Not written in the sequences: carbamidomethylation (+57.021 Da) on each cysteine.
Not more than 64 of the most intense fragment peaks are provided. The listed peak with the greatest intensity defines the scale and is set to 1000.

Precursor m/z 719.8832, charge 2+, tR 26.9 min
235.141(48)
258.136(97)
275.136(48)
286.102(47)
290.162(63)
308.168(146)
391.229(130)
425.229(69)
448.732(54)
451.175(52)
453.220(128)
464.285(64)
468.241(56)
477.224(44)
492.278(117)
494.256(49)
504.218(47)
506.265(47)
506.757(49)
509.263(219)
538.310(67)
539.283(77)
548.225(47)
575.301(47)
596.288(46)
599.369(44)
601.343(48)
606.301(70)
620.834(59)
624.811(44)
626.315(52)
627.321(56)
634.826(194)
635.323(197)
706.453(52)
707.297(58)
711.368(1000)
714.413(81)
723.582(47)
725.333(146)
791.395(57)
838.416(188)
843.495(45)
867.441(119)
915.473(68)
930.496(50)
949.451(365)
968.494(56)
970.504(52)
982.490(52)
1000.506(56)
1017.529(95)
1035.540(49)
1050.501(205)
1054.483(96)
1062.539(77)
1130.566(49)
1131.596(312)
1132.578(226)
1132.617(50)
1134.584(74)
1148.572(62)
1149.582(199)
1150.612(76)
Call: GIHPT[Dehydrated]IISESFQK - favoured
Interpreted peaks: 509.263: y4, 725.333: y6, 838.416: y7, 1131.596: y10, 634.826: y11++, 308.168: b3, 601.343: b6, 714.413: b7, 930.496: b9, 1017.529: b10, 626.315: y11-NH3++, 290.162: b3-H2O, 711.368: parent-NH3++, 451.175: int(SESF), 635.323: y11++ isotope

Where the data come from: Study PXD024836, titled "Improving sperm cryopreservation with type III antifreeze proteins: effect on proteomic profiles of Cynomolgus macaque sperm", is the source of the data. Sample conditions: organism: Macaca fascicularis; material: sperm. Digest: trypsin. Recorded on timsTOF Pro.